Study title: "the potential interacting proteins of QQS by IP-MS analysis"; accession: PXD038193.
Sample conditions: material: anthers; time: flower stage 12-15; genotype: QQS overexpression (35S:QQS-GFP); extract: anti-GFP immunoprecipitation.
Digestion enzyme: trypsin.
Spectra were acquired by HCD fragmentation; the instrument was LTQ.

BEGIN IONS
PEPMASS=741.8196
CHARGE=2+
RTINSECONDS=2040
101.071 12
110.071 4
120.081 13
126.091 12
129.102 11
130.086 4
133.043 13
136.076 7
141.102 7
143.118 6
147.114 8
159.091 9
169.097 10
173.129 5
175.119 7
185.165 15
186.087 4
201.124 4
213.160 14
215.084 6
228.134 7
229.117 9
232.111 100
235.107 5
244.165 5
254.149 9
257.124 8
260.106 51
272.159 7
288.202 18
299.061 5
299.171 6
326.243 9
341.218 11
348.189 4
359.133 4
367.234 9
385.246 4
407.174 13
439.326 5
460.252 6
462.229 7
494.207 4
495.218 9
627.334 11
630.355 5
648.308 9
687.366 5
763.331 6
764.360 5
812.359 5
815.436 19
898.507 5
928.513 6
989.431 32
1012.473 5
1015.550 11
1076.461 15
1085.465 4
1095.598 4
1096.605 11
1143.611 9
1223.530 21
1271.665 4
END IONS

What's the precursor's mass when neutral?
1481.625 Da, from (m/z − 1.00728) × 2.

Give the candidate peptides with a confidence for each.
C[Carbamidomethyl]VFSPEDWNGSGK
P(correct): 99%

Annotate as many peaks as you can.
y1 (147.114), y4 (348.189), y5 (462.229), y6 (648.308), y7 (763.331), y9 (989.431), y9++ (495.218), y10 (1076.461), y11 (1223.530), b2 (260.106), b3 (407.174), b4 (494.207), y1-H2O (129.102), y1-NH3 (130.086), a1 (133.043), a2 (232.111), internal-FS (235.107), immonium F (120.081), immonium W (159.091)

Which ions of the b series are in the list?
b2, b3 and b4.

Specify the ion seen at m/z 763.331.
m/z 763.331 represents y7, namely the last 7 residues (DWNGSGK), charge 1+.